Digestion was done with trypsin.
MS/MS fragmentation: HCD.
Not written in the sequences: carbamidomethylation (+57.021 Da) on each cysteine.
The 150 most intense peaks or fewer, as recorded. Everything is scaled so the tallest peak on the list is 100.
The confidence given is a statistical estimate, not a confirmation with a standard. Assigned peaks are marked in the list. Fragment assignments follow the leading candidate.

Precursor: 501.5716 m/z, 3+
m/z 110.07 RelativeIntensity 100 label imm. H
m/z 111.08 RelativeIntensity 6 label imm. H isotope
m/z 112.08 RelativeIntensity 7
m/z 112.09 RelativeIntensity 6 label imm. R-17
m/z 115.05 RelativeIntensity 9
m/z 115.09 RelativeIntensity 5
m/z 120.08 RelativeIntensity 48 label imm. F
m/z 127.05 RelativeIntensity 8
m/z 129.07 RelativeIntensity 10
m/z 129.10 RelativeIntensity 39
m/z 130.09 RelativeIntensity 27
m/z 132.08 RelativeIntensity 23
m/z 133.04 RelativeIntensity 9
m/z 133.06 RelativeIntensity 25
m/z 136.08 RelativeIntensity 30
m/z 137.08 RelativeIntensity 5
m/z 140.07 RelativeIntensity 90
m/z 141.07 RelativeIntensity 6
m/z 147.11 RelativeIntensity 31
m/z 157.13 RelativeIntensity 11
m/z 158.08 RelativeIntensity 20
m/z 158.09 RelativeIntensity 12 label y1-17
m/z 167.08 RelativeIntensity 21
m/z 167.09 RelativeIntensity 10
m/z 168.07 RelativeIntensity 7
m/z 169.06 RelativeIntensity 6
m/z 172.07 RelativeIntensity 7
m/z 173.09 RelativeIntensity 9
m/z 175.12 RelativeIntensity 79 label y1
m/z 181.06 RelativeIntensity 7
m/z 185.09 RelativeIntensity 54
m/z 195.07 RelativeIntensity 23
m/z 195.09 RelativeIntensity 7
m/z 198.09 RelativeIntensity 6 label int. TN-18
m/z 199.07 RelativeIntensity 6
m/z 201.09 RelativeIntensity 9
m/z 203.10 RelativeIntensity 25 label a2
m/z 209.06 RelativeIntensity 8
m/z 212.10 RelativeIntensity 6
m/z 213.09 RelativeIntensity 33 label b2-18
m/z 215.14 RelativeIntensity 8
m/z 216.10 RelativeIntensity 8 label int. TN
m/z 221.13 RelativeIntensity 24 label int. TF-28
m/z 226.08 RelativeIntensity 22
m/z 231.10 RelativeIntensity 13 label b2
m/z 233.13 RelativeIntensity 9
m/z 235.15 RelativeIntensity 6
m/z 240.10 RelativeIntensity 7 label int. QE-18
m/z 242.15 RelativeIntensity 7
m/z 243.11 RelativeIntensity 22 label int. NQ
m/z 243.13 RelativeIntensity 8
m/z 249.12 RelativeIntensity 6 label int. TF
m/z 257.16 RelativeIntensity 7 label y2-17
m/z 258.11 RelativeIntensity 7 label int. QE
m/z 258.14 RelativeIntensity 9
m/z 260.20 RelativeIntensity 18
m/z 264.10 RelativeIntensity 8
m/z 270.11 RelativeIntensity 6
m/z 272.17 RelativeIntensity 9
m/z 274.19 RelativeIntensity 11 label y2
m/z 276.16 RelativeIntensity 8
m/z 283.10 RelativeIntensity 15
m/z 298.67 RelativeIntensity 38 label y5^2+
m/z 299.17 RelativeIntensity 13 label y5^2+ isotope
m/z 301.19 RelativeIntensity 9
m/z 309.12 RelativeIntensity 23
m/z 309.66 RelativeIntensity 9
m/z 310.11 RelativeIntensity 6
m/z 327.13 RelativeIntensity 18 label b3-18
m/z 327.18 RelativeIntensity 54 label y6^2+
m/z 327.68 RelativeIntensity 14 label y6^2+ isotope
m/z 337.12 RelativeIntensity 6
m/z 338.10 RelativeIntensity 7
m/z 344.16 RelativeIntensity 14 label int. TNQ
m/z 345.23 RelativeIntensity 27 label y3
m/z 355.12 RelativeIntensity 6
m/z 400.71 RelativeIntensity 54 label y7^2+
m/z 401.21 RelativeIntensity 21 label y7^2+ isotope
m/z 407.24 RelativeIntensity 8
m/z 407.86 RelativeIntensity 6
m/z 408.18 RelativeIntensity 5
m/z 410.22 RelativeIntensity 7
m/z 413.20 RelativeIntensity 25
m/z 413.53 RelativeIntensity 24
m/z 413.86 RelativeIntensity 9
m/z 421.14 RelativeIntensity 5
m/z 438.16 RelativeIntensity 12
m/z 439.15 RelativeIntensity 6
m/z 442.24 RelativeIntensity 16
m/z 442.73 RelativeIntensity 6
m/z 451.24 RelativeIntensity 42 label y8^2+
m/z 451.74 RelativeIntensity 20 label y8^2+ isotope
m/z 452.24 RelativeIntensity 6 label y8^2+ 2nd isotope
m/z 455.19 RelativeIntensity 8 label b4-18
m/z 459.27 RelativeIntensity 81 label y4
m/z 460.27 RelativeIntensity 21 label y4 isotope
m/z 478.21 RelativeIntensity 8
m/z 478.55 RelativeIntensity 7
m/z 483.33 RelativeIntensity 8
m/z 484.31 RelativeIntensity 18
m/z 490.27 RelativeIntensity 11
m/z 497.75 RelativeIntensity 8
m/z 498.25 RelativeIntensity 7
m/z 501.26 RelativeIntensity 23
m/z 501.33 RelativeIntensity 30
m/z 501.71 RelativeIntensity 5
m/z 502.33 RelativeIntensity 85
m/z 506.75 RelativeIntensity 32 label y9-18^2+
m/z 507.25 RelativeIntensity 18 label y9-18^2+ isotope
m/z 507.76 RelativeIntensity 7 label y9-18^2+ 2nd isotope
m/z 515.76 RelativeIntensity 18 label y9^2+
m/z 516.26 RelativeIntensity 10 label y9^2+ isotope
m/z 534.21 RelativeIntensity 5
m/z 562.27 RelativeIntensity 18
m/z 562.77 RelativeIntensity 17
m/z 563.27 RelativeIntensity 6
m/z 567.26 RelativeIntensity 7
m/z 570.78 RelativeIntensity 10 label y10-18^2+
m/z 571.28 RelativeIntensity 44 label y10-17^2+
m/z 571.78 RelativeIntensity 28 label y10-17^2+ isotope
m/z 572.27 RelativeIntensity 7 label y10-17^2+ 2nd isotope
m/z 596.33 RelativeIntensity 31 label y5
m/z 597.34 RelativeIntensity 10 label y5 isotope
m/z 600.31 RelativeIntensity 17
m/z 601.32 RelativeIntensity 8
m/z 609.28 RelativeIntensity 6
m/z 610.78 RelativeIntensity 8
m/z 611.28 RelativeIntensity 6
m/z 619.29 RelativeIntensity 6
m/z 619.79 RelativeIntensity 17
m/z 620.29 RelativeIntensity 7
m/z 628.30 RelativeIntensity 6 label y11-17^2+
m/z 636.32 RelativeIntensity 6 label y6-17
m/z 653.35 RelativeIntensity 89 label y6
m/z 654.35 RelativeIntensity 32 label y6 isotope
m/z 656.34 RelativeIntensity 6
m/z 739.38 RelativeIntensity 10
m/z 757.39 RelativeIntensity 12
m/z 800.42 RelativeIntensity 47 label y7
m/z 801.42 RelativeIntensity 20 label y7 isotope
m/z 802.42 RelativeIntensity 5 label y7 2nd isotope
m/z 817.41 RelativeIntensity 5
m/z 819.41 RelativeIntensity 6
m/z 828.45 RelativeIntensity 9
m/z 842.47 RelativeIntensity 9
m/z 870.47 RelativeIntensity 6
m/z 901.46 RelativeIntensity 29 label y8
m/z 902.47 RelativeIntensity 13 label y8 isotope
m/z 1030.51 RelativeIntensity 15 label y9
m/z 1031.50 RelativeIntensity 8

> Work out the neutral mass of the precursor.
M = (m/z − 1.00728) × 3 = 1501.693 Da.

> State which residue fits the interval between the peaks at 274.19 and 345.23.
They sit 71.04 apart, and that matches alanine (A) (residue mass 71.04).

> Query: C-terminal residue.
The residue is arginine (R).

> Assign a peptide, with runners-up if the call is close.
  ETNQETFGHNAVR | 99%

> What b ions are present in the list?
b2.

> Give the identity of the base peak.
At m/z 110.07 the ion is imm. H, which denotes the immonium ion of histidine.

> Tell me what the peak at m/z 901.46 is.
Peak m/z 901.46 -> y8: the last 8 residues (TFGHNAVR), charge 1+.

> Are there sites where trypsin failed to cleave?
Count: 0.